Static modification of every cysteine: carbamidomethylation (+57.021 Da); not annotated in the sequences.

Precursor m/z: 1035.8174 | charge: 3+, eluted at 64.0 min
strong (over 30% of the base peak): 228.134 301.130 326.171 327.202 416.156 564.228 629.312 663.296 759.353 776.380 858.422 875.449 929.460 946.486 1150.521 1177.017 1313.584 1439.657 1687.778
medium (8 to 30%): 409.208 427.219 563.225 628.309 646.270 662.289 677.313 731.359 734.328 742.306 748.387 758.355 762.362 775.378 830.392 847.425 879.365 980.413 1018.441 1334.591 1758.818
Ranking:
1) VQPIDTVGAGDMYAGGFLYGLTHGMDYEK, 0.90
Mods: none | Theoretical neutral mass: 3104.4260 Da | Mass error: +1.4 ppm | Bond coverage: 10 of 28 | Protein: Uncharacterized sugar kinase slr0537 (slr0537, Q55480) | Location: 270-298 | Order taken from the database: V1-Q2, P3-I4, D5-V7, G8-Y13, G15-L18, G20-L21, G24-K29
Annotated peaks:
228.134,b2+
326.171,internal-PID
427.219,internal-PIDT
742.306,y6+
879.365,y7+
980.413,y8+
1018.441,y18-NH3++
1150.521,y10+
1177.017,y22++
1313.584,y11+
1334.591,y25++
1439.657,y27++
1687.778,y15+
1758.818,y16+

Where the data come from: The sample under study is from Synechocystis sp. PCC 6803 substr. GT-I. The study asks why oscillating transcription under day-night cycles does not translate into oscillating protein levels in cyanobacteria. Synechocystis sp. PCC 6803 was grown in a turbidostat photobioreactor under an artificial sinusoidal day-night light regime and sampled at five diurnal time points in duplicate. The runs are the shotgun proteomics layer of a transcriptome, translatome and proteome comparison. Experimental condition: strain: PCC 6803 substrain GT-I; material: cells; medium: BG-11; setting: turbidostat photobioreactor, artificial day-night light regime, 7% CO2. Proteolytic enzyme: trypsin. Acquisition details: instrument Q Exactive HF, fragmentation HCD.